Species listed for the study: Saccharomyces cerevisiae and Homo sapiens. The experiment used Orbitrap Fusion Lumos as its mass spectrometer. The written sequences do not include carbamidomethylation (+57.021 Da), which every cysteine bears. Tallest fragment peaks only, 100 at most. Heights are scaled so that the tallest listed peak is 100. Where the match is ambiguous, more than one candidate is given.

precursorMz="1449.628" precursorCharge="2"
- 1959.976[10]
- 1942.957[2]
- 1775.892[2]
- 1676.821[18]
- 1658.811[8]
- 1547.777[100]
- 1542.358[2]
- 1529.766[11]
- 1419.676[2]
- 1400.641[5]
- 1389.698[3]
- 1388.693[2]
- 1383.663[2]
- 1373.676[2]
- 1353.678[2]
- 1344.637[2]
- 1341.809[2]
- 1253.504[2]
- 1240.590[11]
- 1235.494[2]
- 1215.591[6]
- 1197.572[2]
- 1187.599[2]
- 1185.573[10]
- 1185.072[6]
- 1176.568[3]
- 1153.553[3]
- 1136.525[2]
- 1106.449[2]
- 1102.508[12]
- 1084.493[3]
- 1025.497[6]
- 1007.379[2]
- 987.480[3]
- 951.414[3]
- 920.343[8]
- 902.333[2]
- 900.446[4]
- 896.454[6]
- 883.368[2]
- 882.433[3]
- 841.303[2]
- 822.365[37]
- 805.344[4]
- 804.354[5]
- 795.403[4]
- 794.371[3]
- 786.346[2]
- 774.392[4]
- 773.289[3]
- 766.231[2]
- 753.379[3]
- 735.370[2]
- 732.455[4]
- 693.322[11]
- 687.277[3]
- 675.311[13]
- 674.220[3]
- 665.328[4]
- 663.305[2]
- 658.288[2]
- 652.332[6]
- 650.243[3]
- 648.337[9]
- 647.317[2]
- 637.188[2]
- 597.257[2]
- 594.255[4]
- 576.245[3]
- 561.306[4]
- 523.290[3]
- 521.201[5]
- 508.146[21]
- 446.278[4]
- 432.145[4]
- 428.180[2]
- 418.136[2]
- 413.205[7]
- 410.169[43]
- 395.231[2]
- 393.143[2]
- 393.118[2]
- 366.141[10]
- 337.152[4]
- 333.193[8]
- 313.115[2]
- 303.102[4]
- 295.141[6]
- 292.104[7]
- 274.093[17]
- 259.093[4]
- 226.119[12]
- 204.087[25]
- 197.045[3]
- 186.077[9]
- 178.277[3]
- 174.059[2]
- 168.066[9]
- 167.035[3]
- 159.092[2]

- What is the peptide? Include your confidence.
  [Acetyl]-MEEPQS[Phospho]DPSVEPPLSQETFSDLWK
Match confidence: 0.95

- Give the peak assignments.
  {"159.092": "W immonium", "174.059": "b1", "303.102": "b2", "333.193": "y2", "393.118": "internal PQS[Phospho]", "395.231": "internal PPLS", "413.205": "internal PSVE", "432.145": "b3", "446.278": "y3", "508.146": "internal PQS[Phospho]D", "523.290": "internal PPLSQ", "561.306": "y4", "648.337": "y5", "652.332": "internal PPLSQE", "774.392": "y13++", "795.403": "y6", "841.303": "b7-H3PO4", "896.454": "y7", "1025.497": "y8", "1136.525": "y9-NH3", "1153.553": "y9", "1185.072": "y21-H3PO4++", "1185.573": "y21-H3PO4++ 13C", "1240.590": "y10", "1253.504": "b11-H3PO4", "1353.678": "y11", "1400.641": "parent-H3PO4++", "1529.766": "y13-H2O", "1547.777": "y13", "1658.811": "y14-H2O", "1676.821": "y14", "1775.892": "y15", "1942.957": "y17-NH3", "1959.976": "y17"}

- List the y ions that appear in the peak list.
  y2, y3, y4, y5, y6, y7, y8, y9, y10, y11, y13, y14, y15 and y17.